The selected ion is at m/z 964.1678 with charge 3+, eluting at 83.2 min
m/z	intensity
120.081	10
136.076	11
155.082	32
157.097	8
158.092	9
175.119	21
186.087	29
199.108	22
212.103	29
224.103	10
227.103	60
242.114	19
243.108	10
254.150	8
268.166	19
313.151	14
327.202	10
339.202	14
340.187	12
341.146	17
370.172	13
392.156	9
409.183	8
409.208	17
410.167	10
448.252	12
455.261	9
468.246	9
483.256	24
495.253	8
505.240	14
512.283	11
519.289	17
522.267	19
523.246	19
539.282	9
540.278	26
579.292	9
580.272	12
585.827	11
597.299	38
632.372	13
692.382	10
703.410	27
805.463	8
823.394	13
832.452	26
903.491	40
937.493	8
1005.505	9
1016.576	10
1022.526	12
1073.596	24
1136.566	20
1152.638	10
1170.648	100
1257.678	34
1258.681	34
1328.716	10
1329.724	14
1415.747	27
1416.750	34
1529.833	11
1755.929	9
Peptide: NAGPSLPNTGINPEISASPGLAEALAATTR, probability 0.99
Elemental formula: C123H204N36O44
Monoisotopic mass: 2889.4832 Da
Mass error: -0.6 ppm
Matched intensity: 85%
Cleavages seen: 18 of 29
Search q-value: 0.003
Protein's organism: Synechococcus elongatus
What each peak is:
- 155.082: internal-GP
- 158.092: a2
- 175.119: y1
- 186.087: b2
- 199.108: internal-PE-28
- 212.103: internal-PN
- 224.103: internal-GPS-18
- 227.103: internal-PE
- 242.114: internal-GPS
- 243.108: b3
- 268.166: internal-PGL
- 313.151: internal-PNT
- 327.202: internal-ALAA
- 339.202: internal-PGLA
- 340.187: internal-PEI
- 341.146: internal-NPE
- 370.172: internal-PNTG
- 409.183: b5-18
- 410.167: b5-17
- 448.252: y4
- 468.246: internal-PGLAE
- 483.256: internal-PNTGI
- 512.283: a6
- 519.289: y5
- 522.267: b6-18
- 523.246: b6-17
- 539.282: internal-PGLAEA
- 540.278: b6
- 585.827: y12^2
- 597.299: internal-PNTGIN
- 632.372: y6
- 703.410: y7
- 832.452: y8
- 903.491: y9
- 1005.505: b11-17
- 1016.576: y10
- 1022.526: b11
- 1073.596: y11
- 1136.566: b12
- 1152.638: y12-18
- 1170.648: y12
- 1257.678: y13
- 1258.681: y13 iso1
- 1328.716: y14
- 1329.724: y14 iso1
- 1415.747: y15
- 1416.750: y15 iso1

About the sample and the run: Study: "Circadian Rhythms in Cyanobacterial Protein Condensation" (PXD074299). Sample source (organism): Synechococcus elongatus PCC 7942 = FACHB-805. Experimental condition: strain: PCC 7942; time: dawn; extract: insoluble pellet fraction. The protease used was trypsin. Spectra were acquired by HCD fragmentation; the instrument was Orbitrap Fusion Lumos.